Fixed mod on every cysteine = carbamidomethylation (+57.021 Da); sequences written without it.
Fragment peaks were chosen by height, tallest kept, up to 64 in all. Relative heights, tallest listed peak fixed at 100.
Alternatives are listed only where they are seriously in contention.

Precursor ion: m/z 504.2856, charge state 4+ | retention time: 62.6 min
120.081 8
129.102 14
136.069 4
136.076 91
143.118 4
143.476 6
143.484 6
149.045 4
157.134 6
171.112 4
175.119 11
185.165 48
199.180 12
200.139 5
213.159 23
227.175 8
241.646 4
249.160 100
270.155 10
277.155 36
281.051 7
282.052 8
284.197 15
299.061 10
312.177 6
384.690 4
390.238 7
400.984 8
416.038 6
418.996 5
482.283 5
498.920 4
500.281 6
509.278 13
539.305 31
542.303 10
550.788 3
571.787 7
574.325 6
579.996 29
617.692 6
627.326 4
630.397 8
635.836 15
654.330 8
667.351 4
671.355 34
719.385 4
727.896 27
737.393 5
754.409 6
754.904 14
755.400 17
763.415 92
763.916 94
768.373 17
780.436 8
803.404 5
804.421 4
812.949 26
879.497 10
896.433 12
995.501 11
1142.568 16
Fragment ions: 120.081 (immonium F); 136.076 (immonium Y); 143.118 (internal VA-CO); 171.112 (internal VA); 175.119 (y1); 185.165 (internal LV-CO); 199.180 (internal LL-CO); 200.139 (internal AK); 213.159 (internal LV); 227.175 (internal LL); 241.646 (y4 2+); 249.160 (a2); 270.155 (y5 2+); 277.155 (b2); 284.197 (internal LVA); 312.177 (y2); 384.690 (y7 2+); 390.238 (b3); 482.283 (y4); 509.278 (y14 3+); 539.305 (y5); 542.303 (y15 3+); 571.787 (y10 2+); 579.996 (y16 3+); 617.692 (y17 3+); 627.326 (y11-NH3 2+); 635.836 (y11 2+); 654.330 (y6); 671.355 (y12 2+); 719.385 (y13-NH3 2+); 727.896 (y13 2+); 754.409 (y14-H2O 2+); 754.904 (y14-NH3 2+); 755.400 (y14-NH3 2+ isotope); 763.415 (y14 2+); 763.916 (y14 2+ isotope); 768.373 (y7); 812.949 (y15 2+); 896.433 (y8); 995.501 (y9); 1142.568 (y10)
Peptide matches:
#1 YLLVALAKFVQNDGGLHR	0.99
Elemental formula: C93H148N26O24; Calculated mass: 2013.1160 Da; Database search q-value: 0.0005; Organism: Caenorhabditis elegans; Measured neutral mass: 2013.113 Da

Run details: The sample was obtained from Caenorhabditis elegans. Sample details: treatment: BS3 cross-linking; dose: 0.5 mM BS3; extract: in-gel trypsin digest of cross-linked bands. Proteolysis was carried out with trypsin. The instrument used was Orbitrap Ascend.